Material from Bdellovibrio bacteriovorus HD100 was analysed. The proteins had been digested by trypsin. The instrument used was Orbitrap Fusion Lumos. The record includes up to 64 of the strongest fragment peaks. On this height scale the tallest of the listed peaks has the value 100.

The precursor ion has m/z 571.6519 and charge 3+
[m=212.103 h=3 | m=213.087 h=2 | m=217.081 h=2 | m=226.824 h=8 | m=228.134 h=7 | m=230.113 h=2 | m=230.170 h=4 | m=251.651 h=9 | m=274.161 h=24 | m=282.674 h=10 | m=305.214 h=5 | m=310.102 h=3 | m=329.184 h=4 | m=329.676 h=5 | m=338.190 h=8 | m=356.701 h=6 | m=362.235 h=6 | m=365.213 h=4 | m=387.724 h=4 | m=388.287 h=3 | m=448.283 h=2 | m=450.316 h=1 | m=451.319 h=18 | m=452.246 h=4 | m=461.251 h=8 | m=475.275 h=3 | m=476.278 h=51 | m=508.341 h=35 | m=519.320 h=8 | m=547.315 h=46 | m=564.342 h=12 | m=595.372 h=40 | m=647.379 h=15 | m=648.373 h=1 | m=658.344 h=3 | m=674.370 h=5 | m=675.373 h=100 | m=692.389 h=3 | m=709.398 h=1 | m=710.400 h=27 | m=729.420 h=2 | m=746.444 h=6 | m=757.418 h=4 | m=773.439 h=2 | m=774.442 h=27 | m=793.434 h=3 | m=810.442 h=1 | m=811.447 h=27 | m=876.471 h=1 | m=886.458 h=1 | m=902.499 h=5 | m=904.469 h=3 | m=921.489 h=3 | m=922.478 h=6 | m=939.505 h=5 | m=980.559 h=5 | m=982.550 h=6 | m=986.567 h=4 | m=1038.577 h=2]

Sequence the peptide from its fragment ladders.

At charge 3+, a precursor m/z of 571.6519 gives a neutral mass of 1711.934 Da.

y ladder from the C-terminus, baseline water + proton = 19.018:
y1 451.319: +432.301 = K(+304.21)
y2 508.341: +57.022 = G
y3 595.372: +87.031 = S
y4 710.400: +115.028 = D
y5 811.447: +101.047 = T
y6 939.505: +128.058 = Q
y7 1038.577: +99.072 = V
Final y -> MH+: 674.36 = a gap, not read here

b series from the N-terminal end, starting value H+ (1.007):
b1 362.235: +361.228 = G with the terminal +304.21
b2 476.278: +114.043 = N
b3 547.315: +71.037 = A
b4 675.373: +128.058 = Q
b5 774.442: +99.069 = V
b6 902.499: +128.057 = Q

Matched to (tmtpro)-GNAQVQTDSGK(tmtpro), 1711.935 Da calc.

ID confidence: 0.99
Peaks accounted for: 675.373 -> b4+, 476.278 -> b2+, 547.315 -> b3+, 595.372 -> y3+, 508.341 -> y2+, 710.400 -> y4+, 811.447 -> y5+, 774.442 -> b5+, 451.319 -> y1+, 647.379 -> a4+, 461.251 -> y6-H2O++, 519.320 -> a3+, 228.134 -> QV internal, 746.444 -> a5+, 922.478 -> y6-NH3+, 362.235 -> b1+, 305.214 -> whole tag, 902.499 -> b6+, 939.505 -> y6+, 757.418 -> b5-NH3+, 692.389 -> y4-H2O+, 793.434 -> y5-H2O+, 921.489 -> y6-H2O+, 658.344 -> b4-NH3+, 212.103 -> QT-H2O internal, 448.283 -> a2+, 217.081 -> TD internal, 230.113 -> QT internal, 1038.577 -> y7+